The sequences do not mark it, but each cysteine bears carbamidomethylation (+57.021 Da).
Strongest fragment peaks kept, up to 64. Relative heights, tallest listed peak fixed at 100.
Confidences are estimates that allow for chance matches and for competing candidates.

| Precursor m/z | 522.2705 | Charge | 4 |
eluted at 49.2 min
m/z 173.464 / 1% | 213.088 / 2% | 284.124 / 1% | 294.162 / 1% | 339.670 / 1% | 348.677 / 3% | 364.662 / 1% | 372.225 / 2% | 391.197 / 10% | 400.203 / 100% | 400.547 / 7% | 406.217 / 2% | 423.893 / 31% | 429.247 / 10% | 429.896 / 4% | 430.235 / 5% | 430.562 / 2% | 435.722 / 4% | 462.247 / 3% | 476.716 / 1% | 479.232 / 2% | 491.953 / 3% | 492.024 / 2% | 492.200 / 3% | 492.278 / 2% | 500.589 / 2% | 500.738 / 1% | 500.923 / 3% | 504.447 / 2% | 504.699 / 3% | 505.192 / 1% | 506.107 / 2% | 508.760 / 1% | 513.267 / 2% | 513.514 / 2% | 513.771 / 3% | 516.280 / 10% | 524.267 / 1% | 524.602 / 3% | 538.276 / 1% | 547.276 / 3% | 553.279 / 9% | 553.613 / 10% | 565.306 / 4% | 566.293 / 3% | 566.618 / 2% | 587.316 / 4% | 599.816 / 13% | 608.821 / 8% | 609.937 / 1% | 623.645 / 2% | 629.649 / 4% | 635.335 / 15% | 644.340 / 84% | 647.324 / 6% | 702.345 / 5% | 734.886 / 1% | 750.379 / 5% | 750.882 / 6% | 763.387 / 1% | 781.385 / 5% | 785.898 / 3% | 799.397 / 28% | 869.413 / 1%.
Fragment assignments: 213.088 = int(PD), 284.124 = int(APD), 294.162 = y(6)^2, 372.225 = y(3), 391.197 = y(8)-H2O^2, 400.203 = y(8)^2, 406.217 = b(12)^3, 429.247 = y(4), 429.896 = b(13)^3, 435.722 = y(9)^2, 462.247 = b(14)^3, 479.232 = y(10)^2, 500.589 = b(15)^3, 500.923 = b(15)^3 isotope, 508.760 = b(10)^2, 516.280 = y(5), 524.267 = b(16)^3, 553.279 = b(17)^3, 553.613 = b(17)^3 isotope, 565.306 = b(11)^2, 587.316 = y(6), 599.816 = b(12)-H2O^2, 608.821 = b(12)^2, 629.649 = y(19)^3, 635.335 = b(13)-H2O^2, 644.340 = b(13)^2, 647.324 = b(20)^3, 702.345 = y(7), 750.379 = b(15)^2, 750.882 = b(15)^2 isotope, 781.385 = y(8)-H2O, 785.898 = b(16)^2, 799.397 = y(8)
Suggested sequence: AKPSPEHAPTISAPDASGPQK
Certainty: 0.99
Theoretical neutral mass: 2085.0491 Da
Precursor error: +1.8 ppm

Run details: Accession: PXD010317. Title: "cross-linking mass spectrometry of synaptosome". The sample analysed here came from Mus musculus. Sample conditions: run type: fraction series; strain: C57BL/6; material: cerebellum; extract: synaptosome fraction; treatment: DSSO cross-linking; fraction: SCX fraction 18. Digestion enzyme: trypsin. The fragmentation method was CID, and the measurements were made on LTQ Orbitrap Elite.